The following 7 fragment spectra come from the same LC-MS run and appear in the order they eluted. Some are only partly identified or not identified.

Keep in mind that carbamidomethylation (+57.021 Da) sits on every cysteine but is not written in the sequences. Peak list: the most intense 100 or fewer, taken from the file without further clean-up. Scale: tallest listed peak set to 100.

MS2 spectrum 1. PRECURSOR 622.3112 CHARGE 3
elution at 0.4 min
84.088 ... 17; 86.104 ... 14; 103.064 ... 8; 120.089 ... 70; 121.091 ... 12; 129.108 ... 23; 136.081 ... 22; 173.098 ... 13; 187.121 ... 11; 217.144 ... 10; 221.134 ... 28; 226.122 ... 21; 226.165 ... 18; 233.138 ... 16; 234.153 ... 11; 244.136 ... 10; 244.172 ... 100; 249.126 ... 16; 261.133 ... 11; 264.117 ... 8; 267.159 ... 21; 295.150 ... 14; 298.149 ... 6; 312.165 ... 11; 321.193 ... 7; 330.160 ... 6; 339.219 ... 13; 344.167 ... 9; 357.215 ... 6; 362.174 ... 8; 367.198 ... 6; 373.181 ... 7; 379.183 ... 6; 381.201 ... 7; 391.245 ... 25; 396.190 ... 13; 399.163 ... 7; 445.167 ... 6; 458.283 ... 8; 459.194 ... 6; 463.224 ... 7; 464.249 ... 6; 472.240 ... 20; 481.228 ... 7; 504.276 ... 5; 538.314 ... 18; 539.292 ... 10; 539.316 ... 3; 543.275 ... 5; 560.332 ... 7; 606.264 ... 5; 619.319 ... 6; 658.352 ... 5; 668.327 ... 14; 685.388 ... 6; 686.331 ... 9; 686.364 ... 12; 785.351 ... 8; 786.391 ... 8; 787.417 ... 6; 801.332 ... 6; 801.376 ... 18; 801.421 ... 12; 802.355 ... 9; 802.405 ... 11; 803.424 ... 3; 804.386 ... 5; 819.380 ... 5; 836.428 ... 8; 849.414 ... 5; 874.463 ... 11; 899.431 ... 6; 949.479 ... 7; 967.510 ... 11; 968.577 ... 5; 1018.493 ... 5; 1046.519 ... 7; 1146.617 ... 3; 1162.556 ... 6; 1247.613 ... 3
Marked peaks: 244.172 (y2), 391.245 (y3), 472.240 (int DKID), 801.376 (b7-H2O), 538.314 (y4), 668.327 (y5-NH3), 396.190 (int TFF), 173.098 (a2), 686.364 (b6-H2O), 802.405 (b13-H2O++), 261.133 (y4-NH3++), 802.355 (b7-NH3), 344.167 (b6-NH3++), 362.174 (int PYT), 786.391 (y6), 949.479 (y7), 1046.519 (y8), 685.388 (y5), 330.160 (b3-H2O), 1162.556 (b10-H2O), 357.215 (int DKI), 445.167 (b4-H2O), 899.431 (b8-NH3), 819.380 (b7), 539.316 (y4 13C)
Possible identities:
- EAFDKIDPYTFFFPK (0.99)

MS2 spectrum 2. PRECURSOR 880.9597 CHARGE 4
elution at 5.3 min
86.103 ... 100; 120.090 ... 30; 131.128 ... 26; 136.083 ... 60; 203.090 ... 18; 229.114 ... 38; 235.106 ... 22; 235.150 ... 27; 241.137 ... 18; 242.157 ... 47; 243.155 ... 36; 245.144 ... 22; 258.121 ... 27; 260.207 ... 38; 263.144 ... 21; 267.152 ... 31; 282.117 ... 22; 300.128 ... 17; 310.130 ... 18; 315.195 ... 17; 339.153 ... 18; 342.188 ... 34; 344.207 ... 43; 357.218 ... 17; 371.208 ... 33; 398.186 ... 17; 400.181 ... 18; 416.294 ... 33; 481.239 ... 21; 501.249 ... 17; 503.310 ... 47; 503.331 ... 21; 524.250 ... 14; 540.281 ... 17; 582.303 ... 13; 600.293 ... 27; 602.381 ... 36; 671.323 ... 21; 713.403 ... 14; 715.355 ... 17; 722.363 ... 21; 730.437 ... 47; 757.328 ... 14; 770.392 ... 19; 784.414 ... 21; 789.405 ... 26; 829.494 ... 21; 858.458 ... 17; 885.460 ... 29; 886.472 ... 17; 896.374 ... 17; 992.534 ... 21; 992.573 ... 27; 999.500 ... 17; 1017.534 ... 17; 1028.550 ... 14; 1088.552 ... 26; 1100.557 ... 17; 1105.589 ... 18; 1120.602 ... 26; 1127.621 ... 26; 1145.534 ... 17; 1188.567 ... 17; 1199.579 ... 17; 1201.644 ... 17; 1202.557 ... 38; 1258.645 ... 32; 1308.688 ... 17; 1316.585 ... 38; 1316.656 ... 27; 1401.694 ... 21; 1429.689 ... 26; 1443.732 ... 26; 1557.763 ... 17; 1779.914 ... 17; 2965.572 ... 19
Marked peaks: 242.157 (b2), 503.310 (y5), 730.437 (y7), 243.155 (y5-H2O++), 602.381 (y6), 416.294 (y4), 1258.645 (b11), 992.573 (y9), 1443.732 (b13), 1120.602 (y11), 1127.621 (b10), 722.363 (b13++), 784.414 (b7), 829.494 (y8), 992.534 (b18++), 770.392 (b14-H2O++), 357.218 (y7-NH3++), 300.128 (int ANN), 1188.567 (y23-H2O++), 1308.688 (y13), 1557.763 (b14), 713.403 (y7-NH3), 1028.550 (b9)
Possible identities:
- IQEVTGRPFVMANNLIEATQSTGAYVQVSGVLK (0.99)

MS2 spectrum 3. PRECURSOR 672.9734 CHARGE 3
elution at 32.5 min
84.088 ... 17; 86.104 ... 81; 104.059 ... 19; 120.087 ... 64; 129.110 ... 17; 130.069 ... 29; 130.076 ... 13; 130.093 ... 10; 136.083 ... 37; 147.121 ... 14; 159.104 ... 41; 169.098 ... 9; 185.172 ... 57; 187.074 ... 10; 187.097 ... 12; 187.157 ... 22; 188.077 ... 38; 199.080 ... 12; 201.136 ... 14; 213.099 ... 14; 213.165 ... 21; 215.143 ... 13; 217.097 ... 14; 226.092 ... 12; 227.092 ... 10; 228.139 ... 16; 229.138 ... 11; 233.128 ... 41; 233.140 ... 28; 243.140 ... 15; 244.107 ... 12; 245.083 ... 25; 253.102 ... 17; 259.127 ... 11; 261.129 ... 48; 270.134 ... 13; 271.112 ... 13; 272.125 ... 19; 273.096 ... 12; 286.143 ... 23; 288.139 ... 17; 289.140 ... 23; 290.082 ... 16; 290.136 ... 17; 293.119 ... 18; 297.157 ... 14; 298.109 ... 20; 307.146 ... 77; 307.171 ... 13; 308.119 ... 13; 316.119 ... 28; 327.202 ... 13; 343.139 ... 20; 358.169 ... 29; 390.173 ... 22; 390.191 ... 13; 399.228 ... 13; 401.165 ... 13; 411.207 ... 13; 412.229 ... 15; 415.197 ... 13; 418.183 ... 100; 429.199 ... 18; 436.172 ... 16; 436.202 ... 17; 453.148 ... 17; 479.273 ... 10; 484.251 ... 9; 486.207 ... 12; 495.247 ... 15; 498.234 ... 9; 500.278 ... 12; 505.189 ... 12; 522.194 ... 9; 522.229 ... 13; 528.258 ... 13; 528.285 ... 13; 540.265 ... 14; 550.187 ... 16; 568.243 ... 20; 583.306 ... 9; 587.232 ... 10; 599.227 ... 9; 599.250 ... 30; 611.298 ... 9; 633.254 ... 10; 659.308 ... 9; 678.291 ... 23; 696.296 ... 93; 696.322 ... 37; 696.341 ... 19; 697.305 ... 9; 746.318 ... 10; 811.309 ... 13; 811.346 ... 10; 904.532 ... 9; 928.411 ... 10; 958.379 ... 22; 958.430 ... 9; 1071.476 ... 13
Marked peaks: 418.183 (y3-H2O), 696.296 (y5), 307.146 (y2), 599.250 (y4), 678.291 (y5-H2O), 958.379 (y7), 213.165 (b2), 429.199 (int LEDA), 453.148 (int YEC), 436.172 (y3), 550.187 (int PYEC), 1071.476 (y8), 528.258 (b5), 500.278 (a5), 505.189 (int DPYE), 811.346 (y6), 928.411 (b8-H2O), 659.308 (b6), 697.305 (y5 13C)
Possible identities:
- VLEDAMWTLFDPYECK (0.99)

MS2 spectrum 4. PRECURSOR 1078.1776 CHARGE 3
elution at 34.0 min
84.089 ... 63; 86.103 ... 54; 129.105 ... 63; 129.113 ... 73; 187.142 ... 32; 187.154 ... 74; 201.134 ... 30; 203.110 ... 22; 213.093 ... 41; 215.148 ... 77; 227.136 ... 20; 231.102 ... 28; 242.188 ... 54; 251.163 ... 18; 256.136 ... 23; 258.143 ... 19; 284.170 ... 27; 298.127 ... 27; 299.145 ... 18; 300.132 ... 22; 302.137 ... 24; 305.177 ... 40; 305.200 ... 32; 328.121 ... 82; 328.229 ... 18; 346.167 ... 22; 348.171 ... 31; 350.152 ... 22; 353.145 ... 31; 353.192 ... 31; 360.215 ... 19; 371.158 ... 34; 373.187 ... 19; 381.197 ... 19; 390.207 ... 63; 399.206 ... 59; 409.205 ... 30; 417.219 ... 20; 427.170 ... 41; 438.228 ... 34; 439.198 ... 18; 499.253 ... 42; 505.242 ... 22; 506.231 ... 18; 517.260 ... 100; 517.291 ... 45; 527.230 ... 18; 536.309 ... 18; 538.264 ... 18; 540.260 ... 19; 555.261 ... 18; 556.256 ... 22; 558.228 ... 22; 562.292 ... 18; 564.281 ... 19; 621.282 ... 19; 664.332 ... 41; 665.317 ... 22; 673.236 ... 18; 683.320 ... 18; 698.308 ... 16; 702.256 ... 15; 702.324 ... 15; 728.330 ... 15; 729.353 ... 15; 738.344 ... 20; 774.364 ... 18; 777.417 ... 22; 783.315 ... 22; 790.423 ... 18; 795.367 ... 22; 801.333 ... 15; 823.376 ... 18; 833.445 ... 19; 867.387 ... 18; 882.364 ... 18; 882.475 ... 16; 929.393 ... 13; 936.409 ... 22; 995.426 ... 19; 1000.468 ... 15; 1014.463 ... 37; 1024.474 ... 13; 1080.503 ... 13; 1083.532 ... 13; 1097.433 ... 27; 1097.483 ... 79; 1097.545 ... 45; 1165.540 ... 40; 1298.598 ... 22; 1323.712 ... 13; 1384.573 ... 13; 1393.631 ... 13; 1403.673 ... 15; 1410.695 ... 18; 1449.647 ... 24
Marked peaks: 517.260 (y5), 499.253 (y5-H2O), 664.332 (y6), 305.177 (y3), 1165.540 (y11), 187.142 (a2), 795.367 (y7), 564.281 (b10-NH3++), 995.426 (y9), 328.229 (b3), 882.475 (b8), 1393.631 (y13)
Possible identities:
- TLLKPDDVM(+15.99)DGVASMIHEVGIEAMFPDGTK (0.45)
- TLLKPDDVMDGVASM(+15.99)IHEVGIEAMFPDGTK (0.45)
Same sequence; the site is what is uncertain.

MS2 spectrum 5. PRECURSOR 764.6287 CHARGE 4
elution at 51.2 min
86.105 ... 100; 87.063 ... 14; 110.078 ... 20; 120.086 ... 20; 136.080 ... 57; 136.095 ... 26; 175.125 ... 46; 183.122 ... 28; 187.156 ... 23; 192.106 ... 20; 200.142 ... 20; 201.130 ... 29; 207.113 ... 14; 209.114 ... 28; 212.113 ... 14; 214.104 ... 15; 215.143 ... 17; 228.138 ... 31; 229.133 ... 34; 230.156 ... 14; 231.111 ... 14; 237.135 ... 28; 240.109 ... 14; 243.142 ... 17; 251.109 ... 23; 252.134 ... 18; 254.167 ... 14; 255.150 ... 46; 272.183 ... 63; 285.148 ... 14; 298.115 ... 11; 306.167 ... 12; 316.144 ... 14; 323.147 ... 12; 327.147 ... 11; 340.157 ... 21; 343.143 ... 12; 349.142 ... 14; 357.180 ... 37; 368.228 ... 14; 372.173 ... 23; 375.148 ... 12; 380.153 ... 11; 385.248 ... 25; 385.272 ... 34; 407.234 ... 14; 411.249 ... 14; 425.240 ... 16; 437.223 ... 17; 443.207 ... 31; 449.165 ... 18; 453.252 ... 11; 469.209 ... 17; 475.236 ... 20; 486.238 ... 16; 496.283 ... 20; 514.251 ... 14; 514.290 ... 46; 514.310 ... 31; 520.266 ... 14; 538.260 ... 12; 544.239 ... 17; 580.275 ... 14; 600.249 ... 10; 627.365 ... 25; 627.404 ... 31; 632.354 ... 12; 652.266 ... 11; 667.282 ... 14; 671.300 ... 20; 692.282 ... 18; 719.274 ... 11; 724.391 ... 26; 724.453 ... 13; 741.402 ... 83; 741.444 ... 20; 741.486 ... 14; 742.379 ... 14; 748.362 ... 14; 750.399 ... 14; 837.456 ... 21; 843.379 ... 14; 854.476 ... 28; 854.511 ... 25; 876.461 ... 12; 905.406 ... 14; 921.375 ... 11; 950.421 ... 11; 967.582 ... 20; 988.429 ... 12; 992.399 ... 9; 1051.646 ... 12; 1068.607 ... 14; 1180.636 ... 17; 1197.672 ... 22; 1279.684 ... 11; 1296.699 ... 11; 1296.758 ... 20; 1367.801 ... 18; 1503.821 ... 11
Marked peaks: 514.290 (y4), 175.125 (y1), 255.150 (y2-NH3), 357.180 (int NLE), 201.130 (a2), 724.391 (y6-NH3), 385.248 (y3), 627.365 (y5), 854.511 (y7), 1197.672 (y10), 837.456 (y7-NH3), 475.236 (b4-H2O), 741.444 (y6), 496.283 (y4-H2O), 967.582 (y8), 1296.758 (y11), 1367.801 (y12), 469.209 (int YAYA), 1180.636 (y10-NH3), 368.228 (y3-NH3), 349.142 (int NYA), 580.275 (b5), 667.282 (b6), 1068.607 (y9), 1051.646 (y9-NH3), 921.375 (b17-NH3++), 1279.684 (y11-NH3)
Possible identities:
- LDYTSSTSNNYAYAHAVETLLNLEIPR (0.99)

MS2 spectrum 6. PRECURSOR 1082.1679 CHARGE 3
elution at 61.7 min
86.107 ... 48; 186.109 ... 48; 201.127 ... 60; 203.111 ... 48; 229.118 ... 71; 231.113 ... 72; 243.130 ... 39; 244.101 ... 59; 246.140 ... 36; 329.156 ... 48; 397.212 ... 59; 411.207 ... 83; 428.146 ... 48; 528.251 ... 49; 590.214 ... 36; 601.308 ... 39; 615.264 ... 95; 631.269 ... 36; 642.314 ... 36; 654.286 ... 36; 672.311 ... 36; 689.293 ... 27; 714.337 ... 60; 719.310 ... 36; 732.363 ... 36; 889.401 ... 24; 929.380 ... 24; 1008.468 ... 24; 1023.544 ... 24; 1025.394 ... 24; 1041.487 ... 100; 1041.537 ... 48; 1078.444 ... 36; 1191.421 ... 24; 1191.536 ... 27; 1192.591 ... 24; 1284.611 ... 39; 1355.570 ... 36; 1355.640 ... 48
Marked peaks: 1041.487 (y9), 615.264 (y5), 714.337 (y6), 397.212 (y3), 528.251 (y4), 1355.640 (y12), 1284.611 (y11), 654.286 (b6-H2O), 672.311 (b6), 1078.444 (b9), 1191.536 (b10)
Possible identities:
- TEIQEAYENIDIEDLIANEPMVVSMSYK (0.90)

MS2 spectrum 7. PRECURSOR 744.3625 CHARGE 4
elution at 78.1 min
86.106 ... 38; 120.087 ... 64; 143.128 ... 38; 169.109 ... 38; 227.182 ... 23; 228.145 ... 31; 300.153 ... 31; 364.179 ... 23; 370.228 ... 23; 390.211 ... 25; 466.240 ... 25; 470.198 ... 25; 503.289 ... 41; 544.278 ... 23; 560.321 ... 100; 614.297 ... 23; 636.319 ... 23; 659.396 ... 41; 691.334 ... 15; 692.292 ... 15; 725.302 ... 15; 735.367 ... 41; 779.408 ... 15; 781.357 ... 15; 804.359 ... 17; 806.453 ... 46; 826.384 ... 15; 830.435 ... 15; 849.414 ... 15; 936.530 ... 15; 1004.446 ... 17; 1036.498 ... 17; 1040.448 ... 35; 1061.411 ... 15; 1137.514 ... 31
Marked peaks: 560.321 (y6), 806.453 (y8), 735.367 (b8), 659.396 (y7), 503.289 (y5), 390.211 (y4), 636.319 (b7), 779.408 (y15++), 781.357 (b16++)
Possible identities:
- AVAGEAHVPFFSM(+15.99)GGSSFIEMFVGLGASR (0.50)
- AVAGEAHVPFFSMGGSSFIEM(+15.99)FVGLGASR (0.40)
Same sequence; the site is what is uncertain.

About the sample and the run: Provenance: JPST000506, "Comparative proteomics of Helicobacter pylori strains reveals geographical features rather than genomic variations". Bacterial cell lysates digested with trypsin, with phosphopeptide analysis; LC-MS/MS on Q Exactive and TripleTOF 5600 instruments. The digest was prepared with trypsin.